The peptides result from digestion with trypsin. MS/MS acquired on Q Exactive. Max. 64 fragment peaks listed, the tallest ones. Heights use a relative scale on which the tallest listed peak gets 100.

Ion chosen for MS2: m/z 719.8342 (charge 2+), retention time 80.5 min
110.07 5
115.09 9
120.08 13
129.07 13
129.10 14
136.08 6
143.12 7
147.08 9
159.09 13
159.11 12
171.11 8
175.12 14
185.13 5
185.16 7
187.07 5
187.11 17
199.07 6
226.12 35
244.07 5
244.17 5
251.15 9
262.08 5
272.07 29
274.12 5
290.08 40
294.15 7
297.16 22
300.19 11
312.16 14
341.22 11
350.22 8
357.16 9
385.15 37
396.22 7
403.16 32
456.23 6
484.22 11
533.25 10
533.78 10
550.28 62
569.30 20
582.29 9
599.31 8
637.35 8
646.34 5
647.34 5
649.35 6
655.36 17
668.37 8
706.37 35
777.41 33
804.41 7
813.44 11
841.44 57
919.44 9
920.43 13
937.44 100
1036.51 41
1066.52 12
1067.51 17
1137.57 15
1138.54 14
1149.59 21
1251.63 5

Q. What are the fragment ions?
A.
mz,ion
175.12,y(1) +R
550.28,y(4) +PFM
649.35,y(5) +V
706.37,y(6) +G
777.41,y(7) +A
937.44,y(8) +C(cam)
1036.51,y(9) +V
1149.59,y(10) +L
290.08,b(2) +EC(cam)
403.16,b(3) +L
533.25,y(4)-NH3
272.07,b(2)-H2O
385.15,b(3)-H2O
484.22,b(4)-H2O
262.08,a(2)
129.07,internal AG
274.12,internal C(cam)L
120.08,F immonium

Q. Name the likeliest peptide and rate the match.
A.
1) EC(cam)LVC(cam)AGVPFMR (99%)

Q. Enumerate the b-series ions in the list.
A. b2 and b3.

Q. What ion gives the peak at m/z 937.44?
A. For m/z 937.44, the assignment is y(8): the last 8 residues (CAGVPFMR), charge 1+.